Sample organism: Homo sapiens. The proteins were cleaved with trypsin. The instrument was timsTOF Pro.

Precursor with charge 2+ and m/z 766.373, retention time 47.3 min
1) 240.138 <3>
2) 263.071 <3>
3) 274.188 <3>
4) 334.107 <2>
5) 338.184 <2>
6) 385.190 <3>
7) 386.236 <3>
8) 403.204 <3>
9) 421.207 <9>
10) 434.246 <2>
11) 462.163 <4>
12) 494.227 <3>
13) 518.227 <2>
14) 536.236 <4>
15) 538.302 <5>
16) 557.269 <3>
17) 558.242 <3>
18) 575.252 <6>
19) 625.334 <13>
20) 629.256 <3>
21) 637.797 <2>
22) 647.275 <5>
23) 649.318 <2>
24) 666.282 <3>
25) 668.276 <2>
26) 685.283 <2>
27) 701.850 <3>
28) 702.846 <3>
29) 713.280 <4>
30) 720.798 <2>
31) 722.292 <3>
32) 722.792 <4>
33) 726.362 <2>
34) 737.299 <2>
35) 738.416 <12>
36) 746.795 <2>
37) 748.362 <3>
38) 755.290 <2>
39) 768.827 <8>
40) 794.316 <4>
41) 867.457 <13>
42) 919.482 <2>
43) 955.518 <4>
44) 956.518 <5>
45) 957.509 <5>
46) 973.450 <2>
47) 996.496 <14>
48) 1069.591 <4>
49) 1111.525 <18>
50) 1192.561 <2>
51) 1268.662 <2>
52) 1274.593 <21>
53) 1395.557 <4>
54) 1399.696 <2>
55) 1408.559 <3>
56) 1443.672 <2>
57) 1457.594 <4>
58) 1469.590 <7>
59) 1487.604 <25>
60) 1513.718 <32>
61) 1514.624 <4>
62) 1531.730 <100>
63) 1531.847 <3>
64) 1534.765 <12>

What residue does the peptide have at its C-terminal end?
R = arginine.

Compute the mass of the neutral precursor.
From (m/z − 1.00728) × 2 we get 1530.731 Da.

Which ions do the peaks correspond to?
[(338.184, "y2"), (538.302, "y4"), (625.334, "y5"), (738.416, "y6"), (867.457, "y7"), (996.496, "y8"), (1111.525, "y9"), (1274.593, "y10"), (637.797, "y10²⁺"), (701.850, "y11²⁺"), (421.207, "b3"), (536.236, "b4"), (794.316, "b6"), (434.246, "y3-NH3"), (240.138, "b2-H2O"), (403.204, "b3-H2O"), (518.227, "b4-H2O"), (647.275, "b5-H2O"), (1531.730, "parent")]

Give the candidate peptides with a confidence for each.
EKYDEEISSLYR
Match confidence: very strong

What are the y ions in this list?
y2, y4, y5, y6, y7, y8, y9, y10 and y11.